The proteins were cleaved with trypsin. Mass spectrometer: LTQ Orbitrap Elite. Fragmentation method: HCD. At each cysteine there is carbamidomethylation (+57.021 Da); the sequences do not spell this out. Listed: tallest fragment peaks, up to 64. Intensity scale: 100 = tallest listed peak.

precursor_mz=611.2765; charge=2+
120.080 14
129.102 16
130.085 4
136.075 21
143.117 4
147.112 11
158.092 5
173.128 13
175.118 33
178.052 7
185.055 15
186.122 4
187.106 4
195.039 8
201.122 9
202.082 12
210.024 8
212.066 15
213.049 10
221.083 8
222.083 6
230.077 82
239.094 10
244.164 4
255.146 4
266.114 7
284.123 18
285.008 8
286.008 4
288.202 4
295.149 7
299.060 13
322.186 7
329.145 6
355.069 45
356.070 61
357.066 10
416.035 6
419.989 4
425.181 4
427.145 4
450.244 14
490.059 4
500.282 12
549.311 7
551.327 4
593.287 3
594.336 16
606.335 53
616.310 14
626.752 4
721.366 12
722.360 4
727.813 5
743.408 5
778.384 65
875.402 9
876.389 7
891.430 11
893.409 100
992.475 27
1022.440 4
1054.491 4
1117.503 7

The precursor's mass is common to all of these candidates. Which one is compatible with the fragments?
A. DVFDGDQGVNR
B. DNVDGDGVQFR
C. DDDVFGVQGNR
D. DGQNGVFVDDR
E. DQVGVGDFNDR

Select B (DNVDGDGVQFR).

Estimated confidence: 0.99
Peak assignments:
120.080: F immonium
158.092: y1-NH3
175.118: y1
202.082: a2
212.066: b2-H2O
213.049: b2-NH3
230.077: b2
322.186: y2
329.145: b3
427.145: b4-NH3
450.244: y3
549.311: y4
606.335: y5
721.366: y6
778.384: y7
875.402: y8-H2O
876.389: y8-NH3
893.409: y8
992.475: y9